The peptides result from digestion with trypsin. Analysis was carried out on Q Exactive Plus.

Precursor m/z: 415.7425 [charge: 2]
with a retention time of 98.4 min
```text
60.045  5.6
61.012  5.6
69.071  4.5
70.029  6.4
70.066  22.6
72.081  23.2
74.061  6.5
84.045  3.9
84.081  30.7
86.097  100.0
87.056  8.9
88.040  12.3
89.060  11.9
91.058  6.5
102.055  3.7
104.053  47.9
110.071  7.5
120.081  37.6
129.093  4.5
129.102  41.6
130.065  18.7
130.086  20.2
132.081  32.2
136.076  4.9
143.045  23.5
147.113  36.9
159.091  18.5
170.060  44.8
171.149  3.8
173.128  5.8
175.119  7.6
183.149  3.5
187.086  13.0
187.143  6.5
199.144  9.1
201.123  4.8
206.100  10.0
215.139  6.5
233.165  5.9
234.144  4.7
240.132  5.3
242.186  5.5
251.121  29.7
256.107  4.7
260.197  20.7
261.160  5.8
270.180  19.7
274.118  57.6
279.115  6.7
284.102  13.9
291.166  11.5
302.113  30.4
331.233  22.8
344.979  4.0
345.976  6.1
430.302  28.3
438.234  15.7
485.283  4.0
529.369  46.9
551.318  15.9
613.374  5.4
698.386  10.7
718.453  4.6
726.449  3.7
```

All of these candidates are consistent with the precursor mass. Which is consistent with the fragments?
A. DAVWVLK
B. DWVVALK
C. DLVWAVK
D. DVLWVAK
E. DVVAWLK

B, DWVVALK.

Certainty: 98%
Fragment matches:
- immonium L/I, 86.097
- a2, 274.118
- y5, 529.369
- y1-H2O, 129.102
- y1, 147.113
- immonium K-NH3, 84.081
- b2, 302.113
- y4, 430.302
- immonium V, 72.081
- y3, 331.233
- y2, 260.197
- y1-NH3, 130.086
- int(VVA), 270.180
- immonium W, 159.091
- b2-H2O, 284.102
- a1, 88.040
- int(VV), 199.144
- y2-H2O, 242.186
- int(VV-CO), 171.149
Likely also present: MFLFGSK (2+), giving y2 234.144, b2 279.115, y3 291.166, y4 438.234, y5 551.318, y6 698.386